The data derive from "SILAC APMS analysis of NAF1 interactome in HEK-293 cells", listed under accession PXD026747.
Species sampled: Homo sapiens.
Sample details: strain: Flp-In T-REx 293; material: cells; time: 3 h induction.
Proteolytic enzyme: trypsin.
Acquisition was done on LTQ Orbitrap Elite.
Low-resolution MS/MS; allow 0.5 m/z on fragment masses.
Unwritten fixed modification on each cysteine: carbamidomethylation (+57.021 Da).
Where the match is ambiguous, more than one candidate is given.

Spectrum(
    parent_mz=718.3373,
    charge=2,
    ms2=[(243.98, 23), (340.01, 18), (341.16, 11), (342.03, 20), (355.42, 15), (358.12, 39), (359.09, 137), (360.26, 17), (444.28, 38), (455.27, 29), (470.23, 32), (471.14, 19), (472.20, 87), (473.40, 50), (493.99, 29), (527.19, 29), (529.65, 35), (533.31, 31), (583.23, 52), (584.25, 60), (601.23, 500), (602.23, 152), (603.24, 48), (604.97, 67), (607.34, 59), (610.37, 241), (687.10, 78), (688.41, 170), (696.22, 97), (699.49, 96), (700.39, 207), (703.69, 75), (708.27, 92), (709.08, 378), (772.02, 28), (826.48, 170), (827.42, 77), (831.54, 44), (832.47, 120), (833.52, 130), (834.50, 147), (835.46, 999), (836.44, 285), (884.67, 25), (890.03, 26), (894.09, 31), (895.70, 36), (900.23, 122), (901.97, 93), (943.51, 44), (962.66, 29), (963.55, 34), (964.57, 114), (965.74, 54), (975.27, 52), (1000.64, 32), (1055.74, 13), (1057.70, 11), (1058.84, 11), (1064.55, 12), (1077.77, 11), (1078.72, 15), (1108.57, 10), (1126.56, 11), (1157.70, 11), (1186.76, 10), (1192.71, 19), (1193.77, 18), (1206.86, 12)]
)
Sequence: DQDLEPGAPSM(ox)GAK(+4) [confident]
Formula: C58H90[2H]4N16O24S
Error: +0.1 ppm
Backbone bonds with an ion: 5 of 13
Species: Homo sapiens
Annotation:
243.98  b_2
359.09  b_3
360.26  b_3 iso1
444.28  a_4
455.27  b_4-NH3
472.20  b_4
583.23  b_5-H2O
584.25  b_5-NH3
601.23  b_5
602.23  b_5 iso1
610.37  y_6
709.08  p-H2O++
826.48  b_8
827.42  b_8 iso1
835.46  y_9
836.44  y_9 iso1
964.57  y_10
965.74  y_10 iso1